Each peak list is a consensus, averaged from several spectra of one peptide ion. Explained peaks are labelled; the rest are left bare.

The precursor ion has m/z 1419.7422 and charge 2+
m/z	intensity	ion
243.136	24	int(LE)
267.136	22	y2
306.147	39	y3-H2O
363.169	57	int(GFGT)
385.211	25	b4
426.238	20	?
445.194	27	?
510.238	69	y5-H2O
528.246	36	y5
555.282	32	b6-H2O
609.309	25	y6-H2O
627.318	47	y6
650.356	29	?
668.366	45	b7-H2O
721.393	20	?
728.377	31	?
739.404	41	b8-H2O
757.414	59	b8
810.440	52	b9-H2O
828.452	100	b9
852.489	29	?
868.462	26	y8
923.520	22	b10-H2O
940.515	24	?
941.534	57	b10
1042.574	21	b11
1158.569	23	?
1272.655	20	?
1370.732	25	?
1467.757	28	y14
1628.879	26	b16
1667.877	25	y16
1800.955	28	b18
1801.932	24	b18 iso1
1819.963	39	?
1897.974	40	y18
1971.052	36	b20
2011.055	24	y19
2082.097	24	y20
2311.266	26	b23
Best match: AALESTLAAITESLKEGDAVQLVGFGTF, probability 90%
Explained intensity: 79% | Backbone bonds with an ion: 13 of 27 | Protein's organism: Escherichia coli | Order not shown by the fragments: A1-E4, S5-A8, S13-L14, K15-E16, G17-D18, A19-V20, Q21-L22, G24-G26, T27-F28

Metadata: The sample was sourced from Escherichia coli. Precursors were fragmented using HCD.